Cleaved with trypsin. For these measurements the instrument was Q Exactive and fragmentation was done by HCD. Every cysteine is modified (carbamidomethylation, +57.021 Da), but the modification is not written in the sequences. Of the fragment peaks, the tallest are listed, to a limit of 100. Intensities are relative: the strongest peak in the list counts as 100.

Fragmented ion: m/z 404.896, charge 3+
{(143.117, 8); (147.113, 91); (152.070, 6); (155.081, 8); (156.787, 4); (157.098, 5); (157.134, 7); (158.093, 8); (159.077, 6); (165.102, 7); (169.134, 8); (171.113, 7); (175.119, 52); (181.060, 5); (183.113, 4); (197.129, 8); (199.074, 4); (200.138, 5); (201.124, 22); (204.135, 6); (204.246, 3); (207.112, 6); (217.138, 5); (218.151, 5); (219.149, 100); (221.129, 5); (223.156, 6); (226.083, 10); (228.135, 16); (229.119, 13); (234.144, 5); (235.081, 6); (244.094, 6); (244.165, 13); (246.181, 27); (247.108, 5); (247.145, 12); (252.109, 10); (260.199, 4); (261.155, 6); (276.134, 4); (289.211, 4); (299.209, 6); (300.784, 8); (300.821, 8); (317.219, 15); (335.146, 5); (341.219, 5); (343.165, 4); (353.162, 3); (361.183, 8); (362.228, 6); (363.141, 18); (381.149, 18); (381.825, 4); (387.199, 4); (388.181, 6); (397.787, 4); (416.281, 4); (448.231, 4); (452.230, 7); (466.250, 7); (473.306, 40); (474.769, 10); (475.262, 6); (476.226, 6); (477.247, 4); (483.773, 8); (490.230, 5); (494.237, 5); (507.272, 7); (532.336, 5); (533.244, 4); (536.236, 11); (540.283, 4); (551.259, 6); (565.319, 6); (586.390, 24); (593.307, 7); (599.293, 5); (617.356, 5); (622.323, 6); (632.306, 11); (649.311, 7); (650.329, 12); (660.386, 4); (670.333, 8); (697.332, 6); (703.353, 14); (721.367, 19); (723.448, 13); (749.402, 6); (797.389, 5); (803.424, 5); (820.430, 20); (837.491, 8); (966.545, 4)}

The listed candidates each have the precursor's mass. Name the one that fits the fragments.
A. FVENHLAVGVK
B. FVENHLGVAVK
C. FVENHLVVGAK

FVENHLGVAVK, listed as B.

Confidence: confident
Interpreted peaks:
y1+	147.113
a2+	219.149
internal GVA	228.135
y2+	246.181
b2+	247.145
y3-H2O+	299.209
y3+	317.219
internal LGVA	341.219
y7++	362.228
internal ENH-H2O	363.141
internal ENH	381.149
y4+	416.281
y5+	473.306
y9-H2O++	474.769
y9-NH3++	475.262
y9++	483.773
b4+	490.230
internal ENHL	494.237
y6+	586.390
y7+	723.448
b7+	797.389
y8+	837.491
y9+	966.545